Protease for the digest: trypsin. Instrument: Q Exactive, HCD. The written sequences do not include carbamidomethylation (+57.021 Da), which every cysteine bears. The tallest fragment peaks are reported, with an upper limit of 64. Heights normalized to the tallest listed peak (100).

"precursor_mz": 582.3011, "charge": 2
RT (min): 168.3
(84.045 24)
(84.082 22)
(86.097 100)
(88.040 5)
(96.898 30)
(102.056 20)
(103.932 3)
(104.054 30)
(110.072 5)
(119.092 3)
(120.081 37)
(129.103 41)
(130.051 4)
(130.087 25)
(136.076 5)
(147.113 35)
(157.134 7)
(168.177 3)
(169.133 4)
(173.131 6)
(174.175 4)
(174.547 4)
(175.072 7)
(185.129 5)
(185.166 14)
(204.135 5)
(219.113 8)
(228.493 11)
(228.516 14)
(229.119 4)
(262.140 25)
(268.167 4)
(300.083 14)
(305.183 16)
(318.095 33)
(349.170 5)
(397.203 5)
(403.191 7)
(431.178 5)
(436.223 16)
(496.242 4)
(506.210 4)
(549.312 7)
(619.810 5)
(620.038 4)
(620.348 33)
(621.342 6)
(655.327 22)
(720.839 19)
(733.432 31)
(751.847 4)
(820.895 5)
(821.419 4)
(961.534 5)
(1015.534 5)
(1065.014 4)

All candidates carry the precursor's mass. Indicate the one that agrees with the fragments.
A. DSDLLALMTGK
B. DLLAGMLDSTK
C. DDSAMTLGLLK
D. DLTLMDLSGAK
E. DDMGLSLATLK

The answer is A, DSDLLALMTGK. Ion types: b and y; matched: 10 for A, 2 for B, 2 for C, 2 for D and 1 for E.

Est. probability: 0.99
Interpreted peaks:
ion	m/z
imm(K-NH3)	84.082
imm(L/I)	86.097
a1	88.040
imm(M)	104.054
y1-H2O	129.103
y1-NH3	130.087
y1	147.113
int. LA-CO	157.134
a2	175.072
int. LA	185.129
y2	204.135
int. DL	229.119
b3-H2O	300.083
y3	305.183
b3	318.095
b4	431.178
y4	436.223
y5	549.312
y6	620.348
y7	733.432
y9	961.534